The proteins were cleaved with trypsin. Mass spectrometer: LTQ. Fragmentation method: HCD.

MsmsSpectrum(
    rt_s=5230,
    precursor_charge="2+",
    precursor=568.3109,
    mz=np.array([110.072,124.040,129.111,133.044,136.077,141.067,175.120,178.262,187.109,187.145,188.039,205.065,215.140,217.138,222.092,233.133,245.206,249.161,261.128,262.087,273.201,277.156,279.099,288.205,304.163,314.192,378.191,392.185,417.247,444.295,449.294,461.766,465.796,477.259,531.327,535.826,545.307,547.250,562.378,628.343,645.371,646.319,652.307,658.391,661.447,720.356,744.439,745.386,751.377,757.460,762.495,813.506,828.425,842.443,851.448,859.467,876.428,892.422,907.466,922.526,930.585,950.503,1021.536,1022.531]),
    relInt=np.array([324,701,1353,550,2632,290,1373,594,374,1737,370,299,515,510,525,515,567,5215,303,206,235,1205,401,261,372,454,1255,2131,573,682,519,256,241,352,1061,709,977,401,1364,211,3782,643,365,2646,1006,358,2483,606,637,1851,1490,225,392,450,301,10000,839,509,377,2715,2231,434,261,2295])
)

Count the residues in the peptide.
10 residues in total.

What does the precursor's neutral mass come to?
Evaluating 2 × (m/z − 1.00728) gives 1134.607 Da.

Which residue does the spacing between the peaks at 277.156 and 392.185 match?
The separation is 115.029, consistent with aspartate (D) at residue mass 115.027.

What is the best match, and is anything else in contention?
LYDVNSGVIR
Certainty: secure, 99%

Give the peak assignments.
136.077  Y immonium
175.120  y1
249.161  a2
277.156  b2
279.099  internal-YD
288.205  y2
392.185  b3
444.295  y4
531.327  y5
628.343  y6-NH3
645.371  y6
744.439  y7
842.443  y8-NH3
859.467  y8
1022.531  y9

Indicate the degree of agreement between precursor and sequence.
The theoretical value, m/z 568.3089, yields a relative error of +3.5 ppm.

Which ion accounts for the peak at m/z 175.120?
For m/z 175.120, the assignment is y1: the last residue (R), charge 1+.

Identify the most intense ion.
The signal at m/z 859.467 corresponds to y8, namely the last 8 residues (DVNSGVIR), charge 1+.

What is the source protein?
Probable saccharide ABC transporter, ATP-binding protein (RHE_CH02028, Q2K8M4), residues 399 to 408.